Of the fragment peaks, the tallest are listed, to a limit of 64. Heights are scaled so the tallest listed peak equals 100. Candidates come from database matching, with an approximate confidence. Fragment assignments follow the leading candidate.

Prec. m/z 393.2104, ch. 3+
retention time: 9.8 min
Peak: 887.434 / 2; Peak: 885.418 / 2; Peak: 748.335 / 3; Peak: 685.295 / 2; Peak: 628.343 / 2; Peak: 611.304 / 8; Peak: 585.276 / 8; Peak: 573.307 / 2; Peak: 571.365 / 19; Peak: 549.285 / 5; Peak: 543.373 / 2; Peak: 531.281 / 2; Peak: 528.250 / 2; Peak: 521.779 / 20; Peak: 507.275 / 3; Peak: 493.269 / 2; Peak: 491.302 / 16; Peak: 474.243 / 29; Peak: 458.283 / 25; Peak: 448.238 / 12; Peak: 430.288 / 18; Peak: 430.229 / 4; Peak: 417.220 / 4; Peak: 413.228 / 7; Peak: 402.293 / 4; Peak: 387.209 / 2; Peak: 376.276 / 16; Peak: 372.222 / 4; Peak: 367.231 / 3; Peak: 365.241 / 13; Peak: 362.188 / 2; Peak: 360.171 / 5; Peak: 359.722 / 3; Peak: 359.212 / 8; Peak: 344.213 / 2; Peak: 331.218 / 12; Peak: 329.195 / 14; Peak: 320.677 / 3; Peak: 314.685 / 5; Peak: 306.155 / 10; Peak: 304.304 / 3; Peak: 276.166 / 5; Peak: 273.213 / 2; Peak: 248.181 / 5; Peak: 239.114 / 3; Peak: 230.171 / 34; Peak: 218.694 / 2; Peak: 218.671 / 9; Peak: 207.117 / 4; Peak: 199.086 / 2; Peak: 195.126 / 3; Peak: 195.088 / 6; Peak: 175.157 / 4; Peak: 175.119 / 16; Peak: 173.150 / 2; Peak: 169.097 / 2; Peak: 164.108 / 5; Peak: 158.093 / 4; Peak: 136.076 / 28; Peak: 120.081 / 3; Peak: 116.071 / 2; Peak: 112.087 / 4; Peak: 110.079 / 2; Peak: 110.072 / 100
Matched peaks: 175.119 [y1 +R] | 276.166 [y2 +T] | 413.228 [y3 +H] | 207.117 [y3++] | 528.250 [y4 +N[Deamidated]] | 585.276 [y5 +G] | 748.335 [y6 +Y] | 331.218 [b1 +[TMT6plex]-T] | 430.288 [b2 +V] | 158.093 [y1-NH3] | 885.418 [b6-NH3] | 402.293 [a2] | 387.209 [precursor-H2O+++] | 110.072 [imm. H] | 112.087 [imm. R-NH3] | 136.076 [imm. Y] | 230.171 [cleaved tag]
Peptide matches:
- [TMT6plex]-TVYGN[Deamidated]HTR, secure
PTMs: a TMT 6/10/11-plex tag on the N-terminus and deamidation on N5; Chemical formula: C48[13C]4H81N14[15N]O16; Calculated monoisotopic mass: 1176.6090 Da; Mass error: +0.3 ppm; Intensity explained: 46%; Cleavages seen: 7 of 7; Source protein: Propionate--CoA ligase (Acss2, A0A8I6GJ11); Neutral mass: 1176.609 Da; Order taken from the database: none

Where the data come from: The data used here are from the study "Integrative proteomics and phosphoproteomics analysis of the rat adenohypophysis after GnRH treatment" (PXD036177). Source species: Rattus norvegicus. Conditions of this sample: material: adenohypophysis; multiplexed conditions: negative control and GnRH (gonadorelin) treated. Proteolysis: trypsin. The measurements used Q Exactive HF as the mass spectrometer and HCD for fragmentation.